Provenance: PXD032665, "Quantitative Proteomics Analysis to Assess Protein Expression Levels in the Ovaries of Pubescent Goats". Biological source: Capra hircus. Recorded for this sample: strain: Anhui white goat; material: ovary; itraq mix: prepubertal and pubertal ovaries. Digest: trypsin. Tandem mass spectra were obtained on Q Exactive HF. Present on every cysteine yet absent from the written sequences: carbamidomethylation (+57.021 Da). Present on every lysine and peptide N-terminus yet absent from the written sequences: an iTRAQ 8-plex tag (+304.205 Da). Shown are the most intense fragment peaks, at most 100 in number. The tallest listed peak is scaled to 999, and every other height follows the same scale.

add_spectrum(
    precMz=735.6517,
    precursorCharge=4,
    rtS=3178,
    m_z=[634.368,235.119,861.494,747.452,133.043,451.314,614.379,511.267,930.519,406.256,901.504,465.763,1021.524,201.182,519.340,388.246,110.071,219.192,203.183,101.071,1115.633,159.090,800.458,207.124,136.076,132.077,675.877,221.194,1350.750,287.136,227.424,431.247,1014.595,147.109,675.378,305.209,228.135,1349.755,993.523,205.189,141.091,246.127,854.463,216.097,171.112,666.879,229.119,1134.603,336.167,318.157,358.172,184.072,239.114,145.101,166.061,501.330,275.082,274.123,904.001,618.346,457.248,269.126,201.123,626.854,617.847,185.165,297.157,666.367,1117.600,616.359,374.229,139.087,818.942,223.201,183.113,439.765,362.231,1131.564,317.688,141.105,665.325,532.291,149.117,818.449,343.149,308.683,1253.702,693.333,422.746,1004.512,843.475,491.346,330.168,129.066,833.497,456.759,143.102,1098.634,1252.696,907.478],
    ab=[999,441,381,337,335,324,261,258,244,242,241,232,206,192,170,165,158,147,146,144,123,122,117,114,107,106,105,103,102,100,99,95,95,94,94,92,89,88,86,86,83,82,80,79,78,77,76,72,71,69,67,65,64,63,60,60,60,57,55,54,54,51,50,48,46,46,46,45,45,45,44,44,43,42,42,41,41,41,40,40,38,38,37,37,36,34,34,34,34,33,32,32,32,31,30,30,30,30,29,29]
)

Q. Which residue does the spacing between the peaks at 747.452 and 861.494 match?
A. Between the peaks lies a gap of 114.042, matching asparagine (N), for which the residue mass is 114.043.

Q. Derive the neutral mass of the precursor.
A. The m/z less the proton mass (1.00728), all multiplied by 4, is 2938.578 Da.

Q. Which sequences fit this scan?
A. {"TLDLNCLVASQAPHTITWYK": "very strong, 99%"}

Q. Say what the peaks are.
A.
451.314 → y1 +K
614.379 → y2 +Y
800.458 → y3 +W
901.504 → y4 +T
1014.595 → y5 +I
1115.633 → y6 +T
1252.696 → y7 +H
626.854 → y7(2+)
1349.755 → y8 +P
675.378 → y8(2+)
818.449 → y11(2+) +SQA
406.256 → b1 +T
519.340 → b2 +L
634.368 → b3 +D
747.452 → b4 +L
861.494 → b5 +N
1021.524 → b6 +C
1134.603 → b7 +L
617.847 → y7-H2O(2+)
618.346 → y7-NH3(2+)
666.367 → y8-H2O(2+)
501.330 → b2-H2O
616.359 → b3-H2O
843.475 → b5-H2O
1004.512 → b6-NH3
491.346 → a2
833.497 → a5
993.523 → a6
171.112 → internal VA
201.123 → internal LD-CO
207.124 → internal PH-CO
216.097 → internal SQ
228.135 → internal LN
229.119 → internal LD
235.119 → internal PH
239.114 → internal HT
246.127 → internal CL-CO
269.126 → internal ASQ-H2O
274.123 → internal CL
275.082 → internal NC
287.136 → internal ASQ
297.157 → internal QAP
318.157 → internal PHT-H2O
336.167 → internal PHT
358.172 → internal ASQA
101.071 → Imm-Q
110.071 → Imm-H
133.043 → Imm-C(cam)
136.076 → Imm-Y
159.090 → Imm-W
305.209 → cleaved tag
675.877 → y8(2+) 13C
1253.702 → y7 13C
1350.750 → y8 13C

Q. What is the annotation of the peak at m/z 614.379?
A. Ion: y2. m/z: 614.379. Corresponds to the last 2 residues (YK), charge 1+.

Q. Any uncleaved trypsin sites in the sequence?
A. None present.